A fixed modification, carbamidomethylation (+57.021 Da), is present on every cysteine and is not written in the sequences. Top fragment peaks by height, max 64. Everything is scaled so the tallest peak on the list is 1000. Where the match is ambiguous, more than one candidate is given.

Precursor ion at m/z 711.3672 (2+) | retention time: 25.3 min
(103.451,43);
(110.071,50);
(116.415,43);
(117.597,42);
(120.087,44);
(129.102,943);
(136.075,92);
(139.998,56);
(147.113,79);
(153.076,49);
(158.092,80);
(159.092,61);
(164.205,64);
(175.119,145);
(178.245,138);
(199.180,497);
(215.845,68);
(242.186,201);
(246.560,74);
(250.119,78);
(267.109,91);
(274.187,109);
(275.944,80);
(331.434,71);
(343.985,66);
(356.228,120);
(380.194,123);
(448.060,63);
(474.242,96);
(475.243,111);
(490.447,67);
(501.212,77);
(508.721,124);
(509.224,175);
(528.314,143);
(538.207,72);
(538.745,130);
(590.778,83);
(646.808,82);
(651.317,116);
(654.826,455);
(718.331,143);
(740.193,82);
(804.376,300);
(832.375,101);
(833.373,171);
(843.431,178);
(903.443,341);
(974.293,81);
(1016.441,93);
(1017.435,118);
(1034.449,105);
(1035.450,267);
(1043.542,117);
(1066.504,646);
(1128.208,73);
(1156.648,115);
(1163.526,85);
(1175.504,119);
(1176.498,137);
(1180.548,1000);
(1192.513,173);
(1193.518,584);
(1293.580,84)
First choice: IKNYVH(+15.99)NNTFR
Match probability: 0.90
PTMs: oxidation on H6
Chemical formula: C63H96N20O18
Monoisotopic mass: 1420.7211 Da
Precursor error: -0.9 ppm
Share of listed intensity explained: 36%
Bond coverage: 7 of 10
Neutral mass: 1420.720 Da
Ion assignments: 175.119 -> y1; 651.317 -> y5; 804.376 -> y6; 903.443 -> y7; 1066.504 -> y8; 1180.548 -> y9; 590.778 -> y9++; 654.826 -> y10++; 242.186 -> b2; 356.228 -> b3; 158.092 -> y1-NH3; 1163.526 -> y9-NH3; 110.071 -> imm(H); 136.075 -> imm(Y)

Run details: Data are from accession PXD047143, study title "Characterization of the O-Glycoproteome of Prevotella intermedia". The sample was taken from Prevotella intermedia ATCC 25611 = DSM 20706. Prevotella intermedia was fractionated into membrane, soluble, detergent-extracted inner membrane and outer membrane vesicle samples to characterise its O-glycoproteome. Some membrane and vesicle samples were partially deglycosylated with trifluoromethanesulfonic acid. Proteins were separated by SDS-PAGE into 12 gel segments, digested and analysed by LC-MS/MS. Sample conditions: strain: ATCC 25611. Proteins were digested with trypsin. What were the spectra measured on? Orbitrap Fusion Lumos.